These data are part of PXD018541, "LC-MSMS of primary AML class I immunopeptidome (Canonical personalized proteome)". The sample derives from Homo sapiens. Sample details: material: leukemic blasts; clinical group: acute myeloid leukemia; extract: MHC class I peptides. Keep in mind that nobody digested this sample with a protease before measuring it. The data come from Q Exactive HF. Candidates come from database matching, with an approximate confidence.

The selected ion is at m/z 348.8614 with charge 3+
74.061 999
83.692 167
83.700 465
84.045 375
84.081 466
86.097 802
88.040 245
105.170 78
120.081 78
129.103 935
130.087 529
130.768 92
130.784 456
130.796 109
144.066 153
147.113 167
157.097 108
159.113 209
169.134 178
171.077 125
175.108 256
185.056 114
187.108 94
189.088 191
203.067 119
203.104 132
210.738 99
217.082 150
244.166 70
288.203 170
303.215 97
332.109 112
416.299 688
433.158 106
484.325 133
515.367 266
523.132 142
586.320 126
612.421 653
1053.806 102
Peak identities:
* 147.113 = y1 +K
* 74.061 = y1^2
* 303.215 = y2 +R
* 416.299 = y3 +I
* 515.367 = y4 +V
* 612.421 = y5 +P
* 203.104 = b2 +TT
* 433.158 = b4 +DD
* 129.103 = y1-H2O
* 130.087 = y1-NH3
* 175.108 = a2
* 189.088 = internal TD-CO
* 217.082 = internal TD
* 332.109 = internal TDD
* 84.081 = immonium K-NH3
* 86.097 = immonium L/I
* 88.040 = immonium D
Candidates:
1) TTDDPVIRK [0.99]
PTMs: none
Chemical formula: C44H77N13O16
Bond coverage: 6 of 8
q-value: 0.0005
Protein: Eukaryotic translation initiation factor 3 subunit D (EIF3D, O15371)
Species: Homo sapiens
Measured neutral mass: 1043.562 Da
Residues whose order the peaks leave open: none